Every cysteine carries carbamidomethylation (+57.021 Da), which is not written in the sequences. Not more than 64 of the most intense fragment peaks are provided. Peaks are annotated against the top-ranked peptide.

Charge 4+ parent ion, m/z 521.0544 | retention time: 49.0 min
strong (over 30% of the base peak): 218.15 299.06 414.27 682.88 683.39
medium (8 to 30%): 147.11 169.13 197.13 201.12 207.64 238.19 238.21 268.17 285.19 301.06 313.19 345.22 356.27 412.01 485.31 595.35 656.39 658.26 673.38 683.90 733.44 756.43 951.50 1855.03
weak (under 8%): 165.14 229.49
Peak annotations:
* 147.11 = y1
* 169.13 = PV-CO internal
* 197.13 = PV internal
* 201.12 = y2-NH3
* 207.64 = y4²⁺
* 218.15 = y2
* 268.17 = b3-NH3
* 285.19 = b3
* 414.27 = y4
* 485.31 = y5
* 595.35 = PIRVE internal
* 656.39 = b12²⁺
* 673.38 = y7
* 682.88 = y13²⁺
* 733.44 = b14²⁺
* 756.43 = y14²⁺
Suggested sequence: VKGVVSFPIRVEPGMAPVAK, firm, 99%
Modifications: none
Elemental formula: C96H161N25O24S
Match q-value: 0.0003
Observed mass: 2080.188 Da
Order not shown by the fragments: V1-G3, V4-S6, P8-E12, P17-V18

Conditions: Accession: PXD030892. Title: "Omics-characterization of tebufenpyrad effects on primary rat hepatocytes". Species of origin: Rattus norvegicus. The sample: treatment: vehicle (DMSO); dose: 0 µM (1% DMSO); time: 24 h. Proteins were cut into peptides with trypsin. The peptides were measured on Q Exactive.